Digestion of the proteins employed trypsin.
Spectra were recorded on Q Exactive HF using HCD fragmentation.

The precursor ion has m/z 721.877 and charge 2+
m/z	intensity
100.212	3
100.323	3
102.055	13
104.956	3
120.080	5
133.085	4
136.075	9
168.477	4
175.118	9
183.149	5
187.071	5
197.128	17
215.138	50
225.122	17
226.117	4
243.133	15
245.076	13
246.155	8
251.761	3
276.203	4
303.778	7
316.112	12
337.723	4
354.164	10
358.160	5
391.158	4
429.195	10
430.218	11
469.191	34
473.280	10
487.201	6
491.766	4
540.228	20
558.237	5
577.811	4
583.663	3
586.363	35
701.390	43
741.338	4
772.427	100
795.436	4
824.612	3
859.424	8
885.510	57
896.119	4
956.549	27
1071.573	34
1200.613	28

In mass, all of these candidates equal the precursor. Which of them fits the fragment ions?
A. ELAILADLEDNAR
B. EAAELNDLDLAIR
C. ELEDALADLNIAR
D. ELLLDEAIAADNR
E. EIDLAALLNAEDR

Answer: C, ELEDALADLNIAR. Matched ions (b and y): 4 for A, 1 for B, 13 for C, 5 for D and 4 for E.

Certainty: 99%
Interpreted peaks:
* 175.118 = y1
* 246.155 = y2
* 473.280 = y4
* 586.363 = y5
* 701.390 = y6
* 772.427 = y7
* 885.510 = y8
* 956.549 = y9
* 1071.573 = y10
* 1200.613 = y11
* 243.133 = b2
* 487.201 = b4
* 558.237 = b5
* 225.122 = b2-H2O
* 354.164 = b3-H2O
* 469.191 = b4-H2O
* 540.228 = b5-H2O
* 102.055 = a1
* 215.138 = a2
* 187.071 = int(DA)
* 245.076 = int(ED)
* 316.112 = int(EDA)
* 358.160 = int(LED)
* 429.195 = int(LEDA)